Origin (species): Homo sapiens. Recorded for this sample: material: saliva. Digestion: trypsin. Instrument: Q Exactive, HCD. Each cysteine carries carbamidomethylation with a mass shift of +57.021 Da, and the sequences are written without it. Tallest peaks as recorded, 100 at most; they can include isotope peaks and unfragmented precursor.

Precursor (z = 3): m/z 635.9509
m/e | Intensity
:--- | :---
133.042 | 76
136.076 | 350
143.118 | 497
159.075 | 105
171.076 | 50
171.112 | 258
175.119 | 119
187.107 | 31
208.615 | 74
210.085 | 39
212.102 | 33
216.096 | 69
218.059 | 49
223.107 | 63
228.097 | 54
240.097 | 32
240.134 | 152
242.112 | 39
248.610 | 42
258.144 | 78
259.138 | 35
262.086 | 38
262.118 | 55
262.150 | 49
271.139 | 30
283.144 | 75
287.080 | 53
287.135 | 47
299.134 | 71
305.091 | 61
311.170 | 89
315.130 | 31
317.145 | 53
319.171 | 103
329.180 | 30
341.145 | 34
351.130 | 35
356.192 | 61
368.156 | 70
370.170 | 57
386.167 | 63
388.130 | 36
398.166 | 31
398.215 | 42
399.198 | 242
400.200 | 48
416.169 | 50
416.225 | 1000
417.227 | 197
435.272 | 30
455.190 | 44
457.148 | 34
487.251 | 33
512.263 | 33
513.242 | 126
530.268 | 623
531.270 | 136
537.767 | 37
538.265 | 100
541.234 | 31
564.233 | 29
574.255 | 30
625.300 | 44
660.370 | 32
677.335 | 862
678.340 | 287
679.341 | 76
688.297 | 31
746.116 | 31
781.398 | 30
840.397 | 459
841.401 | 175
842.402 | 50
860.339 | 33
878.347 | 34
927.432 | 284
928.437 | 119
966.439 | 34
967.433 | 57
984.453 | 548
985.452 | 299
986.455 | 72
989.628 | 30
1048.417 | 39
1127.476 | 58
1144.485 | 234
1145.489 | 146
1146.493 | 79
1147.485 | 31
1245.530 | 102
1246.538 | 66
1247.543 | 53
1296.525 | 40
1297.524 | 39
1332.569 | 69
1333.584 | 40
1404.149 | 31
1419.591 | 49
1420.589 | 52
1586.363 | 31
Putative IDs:
1. AVSAGTSSTCGSYFNPGSR (prob. 99%)
Modifications: only the fixed ones | Theoretical neutral mass: 1904.8323 Da | Bonds covered: 16 of 18 | Measured neutral mass: 1904.831 Da
What each peak is: 416.23 = y4, 677.34 = y6, 530.27 = y5, 984.45 = y9, 143.12 = a2, 840.40 = y7, 136.08 = imm. Y, 985.45 = y9 iso1, 678.34 = y6 iso1, 927.43 = y8, 171.11 = b2, 399.20 = y4-NH3, 1144.49 = y10, 417.23 = y4 iso1, 841.40 = y7 iso1, 240.13 = b3-H2O, 1145.49 = y10 iso1, 531.27 = y5 iso1, 513.24 = y5-NH3, 928.44 = y8 iso1, 175.12 = y1, 159.08 = int SA, 319.17 = y3, 1245.53 = y11, 311.17 = b4-H2O, 1146.49 = y10 iso2, 258.14 = b3, 133.04 = imm. C(cam), 679.34 = y6 iso2, 208.62 = y4²⁺, 986.46 = y9 iso2, 216.10 = int SAG, 1332.57 = y12, 1246.54 = y11 iso1, 305.09 = int CGS, 967.43 = y9-NH3, 262.12 = int FN, 287.08 = int CGS-H2O, 317.15 = int SAGT, 1247.54 = y11 iso2, 1420.59 = y13 iso1, 842.40 = y7 iso2, 1419.59 = y13, 262.15 = y2, 218.06 = int CG, 400.20 = y4-NH3 iso1, 455.19 = int GSYF, 398.22 = y4-H2O, 242.11 = int PGS, 262.09 = int TC, 966.44 = y9-H2O, 212.10 = int NP, 487.25 = b6, 187.11 = int VS, 329.18 = b4, 564.23 = y10-NH3²⁺